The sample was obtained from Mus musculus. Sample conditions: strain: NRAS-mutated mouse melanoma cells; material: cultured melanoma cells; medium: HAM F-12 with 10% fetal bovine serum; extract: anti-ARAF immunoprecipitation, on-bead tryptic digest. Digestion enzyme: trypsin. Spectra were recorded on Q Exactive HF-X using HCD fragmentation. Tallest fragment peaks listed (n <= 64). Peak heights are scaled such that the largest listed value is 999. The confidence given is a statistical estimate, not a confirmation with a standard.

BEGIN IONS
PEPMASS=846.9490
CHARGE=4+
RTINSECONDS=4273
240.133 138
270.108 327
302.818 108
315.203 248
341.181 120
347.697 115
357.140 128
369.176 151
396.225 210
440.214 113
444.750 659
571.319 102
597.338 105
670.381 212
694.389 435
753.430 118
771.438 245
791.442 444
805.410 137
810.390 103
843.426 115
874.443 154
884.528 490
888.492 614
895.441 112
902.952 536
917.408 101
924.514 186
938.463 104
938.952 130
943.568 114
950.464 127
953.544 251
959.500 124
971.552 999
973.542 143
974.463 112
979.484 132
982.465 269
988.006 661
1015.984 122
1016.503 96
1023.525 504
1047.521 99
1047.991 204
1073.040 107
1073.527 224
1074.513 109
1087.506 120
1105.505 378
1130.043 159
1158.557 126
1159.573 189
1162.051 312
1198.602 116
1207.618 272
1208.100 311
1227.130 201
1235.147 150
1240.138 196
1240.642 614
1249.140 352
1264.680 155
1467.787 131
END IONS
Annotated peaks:
- y3, 315.203
- y6, 597.338
- y7, 694.389
- y7++, 347.697
- y8, 791.442
- y8++, 396.225
- y9, 888.492
- y9++, 444.750
- y16++, 874.443
- y17++, 902.952
- y18++, 959.500
- y19++, 988.006
- y20++, 1023.525
- y21++, 1073.040
- y24++, 1207.618
- y24+++, 805.410
- b5, 571.319
- b6, 670.381
- b7, 771.438
- b8, 884.528
- b9, 971.552
- b12, 1240.642
- b15, 1467.787
- b23++, 1198.602
- b24++, 1249.140
- y19-NH3++, 979.484
- b7-H2O, 753.430
- b9-H2O, 953.544
- b24-H2O++, 1240.138
- int PGD, 270.108
- int SPGD, 357.140
- int PGDV, 369.176
- int PGDVA, 440.214
Best candidate: SVRLDVTLSPGDVAGIGWERTEGTPPPPGQPAK, probability 90%
PTMs: none
Chemical formula: C149H238N42O48
Monoisotopic mass: 3383.7474 Da
Error: +5.8 ppm
Explained intensity: 67%
Bond coverage: 17 of 32
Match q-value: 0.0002
Precursor neutral mass: 3383.767 Da
Order not shown by the fragments: S1-D5, P10-D12, W18-G23, P28-Q30, P31-K33